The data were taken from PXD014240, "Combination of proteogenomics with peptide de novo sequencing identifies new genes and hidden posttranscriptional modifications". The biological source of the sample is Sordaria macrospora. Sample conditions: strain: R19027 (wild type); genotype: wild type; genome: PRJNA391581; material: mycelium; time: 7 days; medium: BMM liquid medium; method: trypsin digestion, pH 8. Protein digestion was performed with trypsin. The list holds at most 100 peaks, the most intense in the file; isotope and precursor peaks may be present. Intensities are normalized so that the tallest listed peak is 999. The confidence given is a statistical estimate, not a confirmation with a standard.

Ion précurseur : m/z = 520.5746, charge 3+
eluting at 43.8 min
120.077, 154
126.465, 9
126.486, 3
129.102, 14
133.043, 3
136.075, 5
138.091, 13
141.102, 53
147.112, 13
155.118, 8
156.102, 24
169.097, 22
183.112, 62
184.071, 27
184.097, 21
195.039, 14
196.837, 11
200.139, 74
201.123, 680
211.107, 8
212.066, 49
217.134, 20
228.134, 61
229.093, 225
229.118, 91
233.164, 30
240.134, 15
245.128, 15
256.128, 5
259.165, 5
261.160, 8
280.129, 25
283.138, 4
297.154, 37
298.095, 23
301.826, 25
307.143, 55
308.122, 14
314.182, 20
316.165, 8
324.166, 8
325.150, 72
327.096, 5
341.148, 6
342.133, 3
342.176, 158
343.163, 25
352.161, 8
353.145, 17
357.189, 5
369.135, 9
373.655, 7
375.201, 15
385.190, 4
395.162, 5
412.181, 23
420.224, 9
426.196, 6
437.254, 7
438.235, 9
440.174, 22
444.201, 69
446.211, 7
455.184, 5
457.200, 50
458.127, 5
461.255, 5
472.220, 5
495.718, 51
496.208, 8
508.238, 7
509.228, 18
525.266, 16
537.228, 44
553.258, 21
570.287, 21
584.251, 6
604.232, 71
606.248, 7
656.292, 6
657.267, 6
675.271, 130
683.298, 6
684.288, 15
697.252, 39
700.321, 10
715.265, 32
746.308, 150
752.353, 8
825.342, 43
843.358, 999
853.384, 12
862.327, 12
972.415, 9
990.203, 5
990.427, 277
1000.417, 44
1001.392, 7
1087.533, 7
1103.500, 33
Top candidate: DLNNIFPAAC[Carbamidomethyl]HC[Carbamidomethyl]K
Estimated confidence: 0.99
Chemical formula: C66H102N20O20S2 | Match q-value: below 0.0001 | Residues whose order the peaks leave open: D1-L2
Fragment assignments: 147.112 = y1+ | 307.143 = y2+ | 444.201 = y3+ | 604.232 = y4+ | 675.271 = y5+ | 746.308 = y6+ | 373.655 = y6++ | 843.358 = y7+ | 990.427 = y8+ | 495.718 = y8++ | 1103.500 = y9+ | 229.118 = b2+ | 343.163 = b3+ | 457.200 = b4+ | 570.287 = b5+ | 129.102 = y1-H2O+ | 211.107 = b2-H2O+ | 325.150 = b3-H2O+ | 440.174 = b4-NH3+ | 553.258 = b5-NH3+ | 201.123 = a2+ | 141.102 = internal PA-CO | 169.097 = internal PA | 200.139 = internal LN-CO | 217.134 = internal FP-CO | 228.134 = internal LN | 229.093 = internal NN | 233.164 = internal IF-CO | 240.134 = internal PAA | 245.128 = internal FP | 261.160 = internal IF | 298.095 = internal C[Carbamidomethyl]H | 316.165 = internal FPA | 342.176 = internal LNN | 369.135 = internal AC[Carbamidomethyl]H | 375.201 = internal NIF | 458.127 = internal C[Carbamidomethyl]HC[Carbamidomethyl] | 697.252 = internal PAAC[Carbamidomethyl]HC[Carbamidomethyl] | 133.043 = Imm-C(cam)